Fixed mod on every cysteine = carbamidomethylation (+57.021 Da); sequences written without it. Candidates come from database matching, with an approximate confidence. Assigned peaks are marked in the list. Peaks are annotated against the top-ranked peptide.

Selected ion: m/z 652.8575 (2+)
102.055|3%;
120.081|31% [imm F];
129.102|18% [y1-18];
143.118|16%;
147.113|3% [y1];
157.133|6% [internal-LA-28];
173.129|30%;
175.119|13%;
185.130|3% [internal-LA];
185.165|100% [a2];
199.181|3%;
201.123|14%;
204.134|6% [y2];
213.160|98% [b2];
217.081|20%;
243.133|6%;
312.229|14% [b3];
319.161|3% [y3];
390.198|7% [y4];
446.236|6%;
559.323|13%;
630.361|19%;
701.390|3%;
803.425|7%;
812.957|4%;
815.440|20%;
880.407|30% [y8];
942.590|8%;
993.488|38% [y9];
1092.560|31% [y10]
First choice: VLVIDDFLAN(+0.98)GK
How sure: secure, 99%
Mods: deamidation on N10; Monoisotopic mass: 1303.7024 Da; Species: Pseudomonas putida; Precursor neutral mass: 1303.700 Da

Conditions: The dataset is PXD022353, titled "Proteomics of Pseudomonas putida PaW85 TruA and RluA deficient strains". The sample material stems from Pseudomonas putida KT2440. Sample conditions: strain: PaW85 (KT2440 isogenic); material: whole cells; genotype: rluA deletion; medium: M9 glucose + casamino acids; time: mid-log phase. Proteins were cut into peptides with trypsin. Data acquired on LTQ Orbitrap XL.